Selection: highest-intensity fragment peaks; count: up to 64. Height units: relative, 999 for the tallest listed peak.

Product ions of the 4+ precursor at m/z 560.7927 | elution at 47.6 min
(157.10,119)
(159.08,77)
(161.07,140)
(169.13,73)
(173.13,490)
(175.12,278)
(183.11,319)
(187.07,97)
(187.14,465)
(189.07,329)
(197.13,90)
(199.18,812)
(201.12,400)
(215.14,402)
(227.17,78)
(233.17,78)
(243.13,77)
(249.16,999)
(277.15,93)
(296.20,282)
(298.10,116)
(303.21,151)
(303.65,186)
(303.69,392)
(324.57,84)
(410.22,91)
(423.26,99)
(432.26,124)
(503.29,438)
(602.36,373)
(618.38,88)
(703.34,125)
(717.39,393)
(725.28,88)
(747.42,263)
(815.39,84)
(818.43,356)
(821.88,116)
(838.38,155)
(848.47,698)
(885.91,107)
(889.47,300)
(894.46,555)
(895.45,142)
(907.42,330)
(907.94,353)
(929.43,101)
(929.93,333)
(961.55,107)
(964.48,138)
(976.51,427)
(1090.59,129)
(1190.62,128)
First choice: VTLIGQDGHETISATDVAEKR 0.99
Modified residues: none | Theoretical neutral mass: 2239.1444 Da | Intensity explained: 35% | Backbone bonds with an ion: 11 of 20 | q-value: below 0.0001 | Protein's organism: Streptococcus mutans | Residues whose order the peaks leave open: V1-T2, L3-E10, T11-I12
Matched peaks:
- a2, 173.13
- y1, 175.12
- b2-H2O, 183.11
- b2, 201.12
- b3-H2O, 296.20
- y2, 303.21
- y3, 432.26
- y4, 503.29
- y5, 602.36
- b14-NH3 2+, 703.34
- y6, 717.39
- y7, 818.43
- y8, 889.47
- y9, 976.51
- y11, 1190.62

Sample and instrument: The sample comes from Streptococcus mutans serotype C. Sample details: material: cytoplasmic membrane; medium: Terleckyj defined medium; genotype: wild type. Protease for the digest: trypsin. What were the spectra measured on? Q Exactive HF.